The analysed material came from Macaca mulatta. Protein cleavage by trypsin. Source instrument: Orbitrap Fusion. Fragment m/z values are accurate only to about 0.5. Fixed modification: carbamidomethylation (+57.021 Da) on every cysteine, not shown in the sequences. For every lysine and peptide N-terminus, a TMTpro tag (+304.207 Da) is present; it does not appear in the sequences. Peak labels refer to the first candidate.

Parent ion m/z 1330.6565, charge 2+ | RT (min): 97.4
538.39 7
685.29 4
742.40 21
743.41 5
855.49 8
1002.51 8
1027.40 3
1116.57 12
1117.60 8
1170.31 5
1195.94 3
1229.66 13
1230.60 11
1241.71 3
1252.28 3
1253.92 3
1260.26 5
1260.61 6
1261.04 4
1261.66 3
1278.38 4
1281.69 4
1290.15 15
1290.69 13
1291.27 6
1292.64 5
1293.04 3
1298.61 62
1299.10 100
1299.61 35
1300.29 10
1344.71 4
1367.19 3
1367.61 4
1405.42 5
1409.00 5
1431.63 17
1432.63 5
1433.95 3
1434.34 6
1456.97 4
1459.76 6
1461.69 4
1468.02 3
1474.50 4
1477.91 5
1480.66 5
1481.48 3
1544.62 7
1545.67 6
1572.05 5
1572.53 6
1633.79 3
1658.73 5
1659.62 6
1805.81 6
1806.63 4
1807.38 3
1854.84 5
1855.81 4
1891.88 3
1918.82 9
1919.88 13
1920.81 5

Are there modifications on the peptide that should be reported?
Yes, oxidation on M4.

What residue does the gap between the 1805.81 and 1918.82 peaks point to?
Gap: 113.01 | Match: leucine or isoleucine (L/I) | Residue mass: 113.08

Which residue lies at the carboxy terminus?
It is lysine (K).

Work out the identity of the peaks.
y2 = 538.39; y3 = 685.29; y4 = 742.40; y5 = 855.49; y6 = 1002.51; y7 = 1116.57; y8 = 1229.66; y9 = 1344.71; y11 = 1633.79; b6 = 1027.40; b9 = 1431.63; b10 = 1544.62; b11 = 1658.73; b12 = 1805.81; b13 = 1918.82; b7-17 = 1170.31; b8-18 = 1298.61; y4 isotope = 743.41; y7 isotope = 1117.60; y8 isotope = 1230.60; b9 isotope = 1432.63; b10 isotope = 1545.67; b11 isotope = 1659.62; b12 isotope = 1806.63; b13 isotope = 1919.88

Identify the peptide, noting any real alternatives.
LSCM(ox)TNCEDINFLGFSK (confidence 0.99)